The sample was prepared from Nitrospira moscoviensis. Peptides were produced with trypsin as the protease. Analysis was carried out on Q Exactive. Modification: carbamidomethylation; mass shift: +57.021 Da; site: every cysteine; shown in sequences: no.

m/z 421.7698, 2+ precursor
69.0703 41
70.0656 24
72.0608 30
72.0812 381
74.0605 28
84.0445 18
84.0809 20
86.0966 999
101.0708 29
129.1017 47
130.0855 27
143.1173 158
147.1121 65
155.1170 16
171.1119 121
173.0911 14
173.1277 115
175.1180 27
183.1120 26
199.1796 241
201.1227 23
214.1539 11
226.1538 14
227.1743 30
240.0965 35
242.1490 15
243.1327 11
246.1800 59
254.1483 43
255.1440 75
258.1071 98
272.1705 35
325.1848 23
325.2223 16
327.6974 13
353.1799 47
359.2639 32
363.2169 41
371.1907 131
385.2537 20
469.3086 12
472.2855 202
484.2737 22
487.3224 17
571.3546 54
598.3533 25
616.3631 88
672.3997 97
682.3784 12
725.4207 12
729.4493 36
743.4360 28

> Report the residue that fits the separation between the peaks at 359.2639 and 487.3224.
A difference of 128.0585 is observed; it matches glutamine (Q), residue mass 128.0586.

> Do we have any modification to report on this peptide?
None.

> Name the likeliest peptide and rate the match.
IIEQIVK
Conf.: 0.99

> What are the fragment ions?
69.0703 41 n/a
70.0656 24 n/a
72.0608 30 n/a
72.0812 381 imm V
74.0605 28 n/a
84.0445 18 imm E-H2O
84.0809 20 imm K-NH3
86.0966 999 imm L/I
101.0708 29 imm Q
129.1017 47 y1-H2O
130.0855 27 y1-NH3
143.1173 158 n/a
147.1121 65 y1
155.1170 16 n/a
171.1119 121 n/a
173.0911 14 n/a
173.1277 115 n/a
175.1180 27 n/a
183.1120 26 n/a
199.1796 241 a2
201.1227 23 n/a
214.1539 11 int QI-CO
226.1538 14 n/a
227.1743 30 b2
240.0965 35 int EQ-H2O
242.1490 15 int QI
243.1327 11 int IE
246.1800 59 y2
254.1483 43 n/a
255.1440 75 n/a
258.1071 98 int EQ
272.1705 35 n/a
325.1848 23 n/a
325.2223 16 n/a
327.6974 13 n/a
353.1799 47 int IEQ-H2O
359.2639 32 y3
363.2169 41 n/a
371.1907 131 int IEQ
385.2537 20 n/a
469.3086 12 y4-H2O
472.2855 202 n/a
484.2737 22 b4
487.3224 17 y4
571.3546 54 n/a
598.3533 25 y5-H2O
616.3631 88 y5
672.3997 97 n/a
682.3784 12 n/a
725.4207 12 n/a
729.4493 36 y6
743.4360 28 n/a
Likely also present: VATVSLPR (2+), giving b2 171.11, y1 175.12, y2 272.17, y3 385.25, y4 472.29, y5 571.35, y6 672.40, y7 743.44